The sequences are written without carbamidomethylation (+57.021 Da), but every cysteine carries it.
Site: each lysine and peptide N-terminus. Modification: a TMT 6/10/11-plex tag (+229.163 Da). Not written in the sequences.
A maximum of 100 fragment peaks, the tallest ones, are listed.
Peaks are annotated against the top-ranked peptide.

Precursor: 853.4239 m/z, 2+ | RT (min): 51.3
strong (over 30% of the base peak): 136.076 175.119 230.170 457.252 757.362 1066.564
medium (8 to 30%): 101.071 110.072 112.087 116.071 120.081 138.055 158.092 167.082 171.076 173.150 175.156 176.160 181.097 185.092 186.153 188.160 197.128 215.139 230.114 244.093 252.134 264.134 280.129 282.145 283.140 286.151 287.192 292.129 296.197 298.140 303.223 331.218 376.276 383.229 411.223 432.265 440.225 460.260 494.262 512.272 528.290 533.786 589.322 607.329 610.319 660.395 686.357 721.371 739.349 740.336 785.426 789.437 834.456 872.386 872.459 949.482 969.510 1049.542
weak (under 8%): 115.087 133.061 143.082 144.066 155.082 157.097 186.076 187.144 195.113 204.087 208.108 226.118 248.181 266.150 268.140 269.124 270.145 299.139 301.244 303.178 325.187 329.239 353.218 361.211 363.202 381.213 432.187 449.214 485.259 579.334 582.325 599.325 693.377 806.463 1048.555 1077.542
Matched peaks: 101.071 = Imm-Q | 112.087 = Imm-R-NH3 | 120.081 = Imm-F | 136.076 = Imm-Y | 158.092 = y1-NH3+ | 175.119 = y1+ | 230.170 = whole tag | 286.151 = y2-NH3+ | 303.178 = y2+ | 303.223 = a1+ | 331.218 = b1+ | 432.265 = a2+ | 449.214 = y3-NH3+ | 460.260 = b2+ | 579.334 = a3+ | 589.322 = b3-H2O+ | 607.329 = b3+ | 693.377 = a4+ | 721.371 = b4+ | 740.336 = y5-NH3+ | 757.362 = y5+ | 806.463 = a5+ | 834.456 = b5+ | 872.386 = y6+ | 949.482 = b6+ | 1049.542 = a7+ | 1077.542 = b7+
Sequence: TEFNLN(+0.98)QYYQR - confident, 99%
Modifications: deamidation on N6
Precursor mass error: +1.3 ppm
Bonds covered: 9 of 10
Species: Homo sapiens
Precursor neutral mass: 1704.833 Da

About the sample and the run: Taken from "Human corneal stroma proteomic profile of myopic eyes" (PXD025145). The sample under study is from Homo sapiens. Sample details: run type: fraction series; material: corneal stroma tissue (surgical lenticule); clinical group: myopia; tmt channels: low myopia (3 pools) and high myopia (3 pools); fraction: fraction 5. The digesting enzyme was trypsin. MS2 spectra: HCD, acquired on Q Exactive.